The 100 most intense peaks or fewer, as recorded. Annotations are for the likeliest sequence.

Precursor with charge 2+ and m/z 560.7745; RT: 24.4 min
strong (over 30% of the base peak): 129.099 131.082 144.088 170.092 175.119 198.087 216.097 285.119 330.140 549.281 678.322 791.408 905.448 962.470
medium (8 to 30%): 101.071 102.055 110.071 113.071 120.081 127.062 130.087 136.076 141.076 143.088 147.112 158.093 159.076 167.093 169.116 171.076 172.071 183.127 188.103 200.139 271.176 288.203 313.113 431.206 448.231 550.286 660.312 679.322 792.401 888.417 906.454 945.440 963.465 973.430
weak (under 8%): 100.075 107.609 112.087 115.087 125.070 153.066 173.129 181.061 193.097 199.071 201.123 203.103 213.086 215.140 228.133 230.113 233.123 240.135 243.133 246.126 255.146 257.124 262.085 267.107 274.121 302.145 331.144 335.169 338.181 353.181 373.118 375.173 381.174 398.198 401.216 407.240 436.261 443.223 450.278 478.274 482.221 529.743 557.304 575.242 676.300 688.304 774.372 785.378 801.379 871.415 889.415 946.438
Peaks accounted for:
175.119 y1 +R
288.203 y2 +L
448.231 y3 +C[+57.0215]
549.281 y4 +T
678.322 y5 +E
791.408 y6 +L
905.448 y7 +N
962.470 y8 +G
159.076 b1 +[+57.0215]-T
216.097 b2 +G
330.140 b3 +N
443.223 b4 +L
158.093 y1-NH3
271.176 y2-NH3
431.206 y3-NH3
660.312 y5-H2O
774.372 y6-NH3
888.417 y7-NH3
945.440 y8-NH3
198.087 b2-H2O
313.113 b3-NH3
131.082 a1
188.103 a2
302.145 a3
172.071 internal GN
200.139 internal NL-CO
215.140 internal LE-CO
228.133 internal NL
243.133 internal LE
246.126 internal C[+57.0215]L-CO
262.085 internal TC[+57.0215]
274.121 internal C[+57.0215]L
102.055 E immonium
112.087 R-NH3 immonium
331.144 b3 13C
550.286 y4 13C
679.322 y5 13C
889.415 y7-NH3 13C
906.454 y7 13C
946.438 y8-NH3 13C
963.465 y8 13C
First choice: [+57.0215]-TGNLETC[+57.0215]LR, probability 0.90
PTMs: carbamidomethylation on the N-terminus and carbamidomethylation on C7 | Calculated monoisotopic mass: 1119.5343 Da | Share of listed intensity explained: 63% | Backbone bonds with an ion: 8 of 8 | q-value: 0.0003 | Precursor neutral mass: 1119.534 Da | Order not shown by the fragments: none

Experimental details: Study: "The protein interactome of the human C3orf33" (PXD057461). The specimen is from Homo sapiens. Recorded for this sample: strain: U2OS; material: cells; genotype: stable expression of 3xFlag-tagged C3orf33; treatment: anti-Flag affinity purification; medium: DMEM high glucose with 10% FBS; extract: anti-Flag bead eluate (3xFlag peptide competition). The peptides come from proteins digested with trypsin. The mass spectrometer was Q Exactive.